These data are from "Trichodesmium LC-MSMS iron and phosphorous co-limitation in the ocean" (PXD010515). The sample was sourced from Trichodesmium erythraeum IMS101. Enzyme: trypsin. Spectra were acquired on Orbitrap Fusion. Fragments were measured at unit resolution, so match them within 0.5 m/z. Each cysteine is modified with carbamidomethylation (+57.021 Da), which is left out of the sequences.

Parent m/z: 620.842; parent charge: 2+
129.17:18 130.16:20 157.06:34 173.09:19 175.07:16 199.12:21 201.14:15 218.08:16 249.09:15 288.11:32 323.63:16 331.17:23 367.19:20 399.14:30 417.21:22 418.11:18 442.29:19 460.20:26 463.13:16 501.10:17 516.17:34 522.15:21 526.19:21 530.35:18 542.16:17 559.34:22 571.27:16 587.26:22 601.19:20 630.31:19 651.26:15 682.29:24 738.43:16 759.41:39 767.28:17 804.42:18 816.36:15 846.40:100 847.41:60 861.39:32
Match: [-17.0265]-QVAISEAVELAK, 0.99
Modified residues: cyclisation to pyroglutamate on the N-terminus; Chemical formula: C55H93N13O19; Monoisotopic mass: 1239.6711 Da; Explained intensity: 40%; Bond coverage: 8 of 11; Protein match: Transcription antitermination protein NusB (nusB, Q118A6); Position in protein: 171-182; Species: Trichodesmium erythraeum; Observed mass: 1239.669 Da; Residues the ladder does not order: Q1-V2, A3-I4, A11-K12
Identified fragments:
ion	m/z
y2 +AK	218.08
y3 +L	331.17
y4 +E	460.20
y5 +V	559.34
y6 +A	630.31
y7 +E	759.41
y8 +S	846.40
y10^2 +AI	516.17
b7	682.29
a4	367.19
y8+i	847.41